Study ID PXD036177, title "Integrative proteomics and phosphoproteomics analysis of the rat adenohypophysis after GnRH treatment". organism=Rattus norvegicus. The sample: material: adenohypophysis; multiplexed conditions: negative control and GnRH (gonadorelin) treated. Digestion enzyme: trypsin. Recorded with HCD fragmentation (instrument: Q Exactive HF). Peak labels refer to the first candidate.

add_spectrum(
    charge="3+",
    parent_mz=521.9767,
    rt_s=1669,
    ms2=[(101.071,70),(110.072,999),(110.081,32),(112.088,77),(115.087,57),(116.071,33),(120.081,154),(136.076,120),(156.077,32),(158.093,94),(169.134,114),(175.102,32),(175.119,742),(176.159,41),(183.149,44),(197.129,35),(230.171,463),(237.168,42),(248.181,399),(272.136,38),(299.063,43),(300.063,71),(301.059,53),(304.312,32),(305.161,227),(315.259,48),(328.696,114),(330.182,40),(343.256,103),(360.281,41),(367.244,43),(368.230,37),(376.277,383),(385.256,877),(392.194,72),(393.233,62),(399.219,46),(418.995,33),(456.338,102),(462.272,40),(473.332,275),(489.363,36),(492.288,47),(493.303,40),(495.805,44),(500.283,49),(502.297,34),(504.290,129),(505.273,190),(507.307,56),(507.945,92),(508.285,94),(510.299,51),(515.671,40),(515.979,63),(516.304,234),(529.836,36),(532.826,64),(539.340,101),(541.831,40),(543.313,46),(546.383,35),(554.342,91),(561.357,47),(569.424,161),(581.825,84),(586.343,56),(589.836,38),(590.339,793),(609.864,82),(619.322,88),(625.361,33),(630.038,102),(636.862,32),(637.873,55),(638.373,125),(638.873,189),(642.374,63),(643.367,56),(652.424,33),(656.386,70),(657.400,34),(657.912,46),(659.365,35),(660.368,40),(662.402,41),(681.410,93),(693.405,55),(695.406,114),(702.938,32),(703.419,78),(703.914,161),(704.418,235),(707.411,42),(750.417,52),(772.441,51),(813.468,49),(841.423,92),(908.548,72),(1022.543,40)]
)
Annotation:
110.07  immonium H
112.09  immonium R-NH3
158.09  y_1-NH3
175.12  y_1
230.17  tag ion
272.14  int(DR)
315.26  a_1
328.70  y_5 2+
343.26  b_1
367.24  y_3-H2O
368.23  y_3-NH3
385.26  y_3
456.34  b_2
500.28  y_4
515.98  p-H2O 3+
516.30  p-NH3 3+
532.83  b_7 2+
569.42  b_3
581.83  b_8-NH3 2+
590.34  b_8 2+
638.37  y_5-H2O
656.39  y_5
695.41  b_10 2+
841.42  y_7-NH3
908.55  b_6
Call: (+229.16)-LLLHSDRDPIR
Confidence: almost certain, 99%
Mods: a TMT 6/10/11-plex tag on the N-terminus | Intensity explained: 49% | Bond coverage: 7 of 10 | From protein: Sec1 family domain-containing protein 1 (Scfd1, Q62991) | Residues: 69-79 | Species: Rattus norvegicus | Cleavage: one end was not made by the enzyme | Residues the ladder does not order: H4-D6, P9-I10